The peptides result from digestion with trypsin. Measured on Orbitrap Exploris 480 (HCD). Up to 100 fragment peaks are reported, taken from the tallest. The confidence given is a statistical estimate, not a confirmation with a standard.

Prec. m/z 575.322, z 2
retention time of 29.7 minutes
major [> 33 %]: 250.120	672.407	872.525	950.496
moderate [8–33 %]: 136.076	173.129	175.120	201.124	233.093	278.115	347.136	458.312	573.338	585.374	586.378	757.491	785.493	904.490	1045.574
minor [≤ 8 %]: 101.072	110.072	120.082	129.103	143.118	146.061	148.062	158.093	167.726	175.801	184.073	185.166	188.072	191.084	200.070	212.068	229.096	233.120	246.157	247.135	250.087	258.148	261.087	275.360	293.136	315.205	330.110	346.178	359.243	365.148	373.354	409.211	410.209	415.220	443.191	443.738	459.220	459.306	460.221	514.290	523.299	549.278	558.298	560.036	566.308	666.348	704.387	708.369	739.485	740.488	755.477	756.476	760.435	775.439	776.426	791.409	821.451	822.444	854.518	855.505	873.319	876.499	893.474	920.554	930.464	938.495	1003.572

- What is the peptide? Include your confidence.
  NYSIVDVIAR
Confidence in the match: 99%

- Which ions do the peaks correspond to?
  y8	872.525
a2	250.120
y6	672.407
y7	785.493
b2	278.115
imm(Y)	136.076
y5	573.338
b3-H2O	347.136
y4	458.312
y1	175.120
b8	904.490
b2-NH3	261.087
y3	359.243
b3	365.148
b4-H2O	460.221
y8-H2O	854.518
y8-NH3	855.505
int. SIVD	415.220
y2	246.157
y1-NH3	158.093
Probably mixed in: SLELAAIYDR (2+), giving b2 201.124, b5 514.290, y6 708.369, y7 821.451, y8 950.496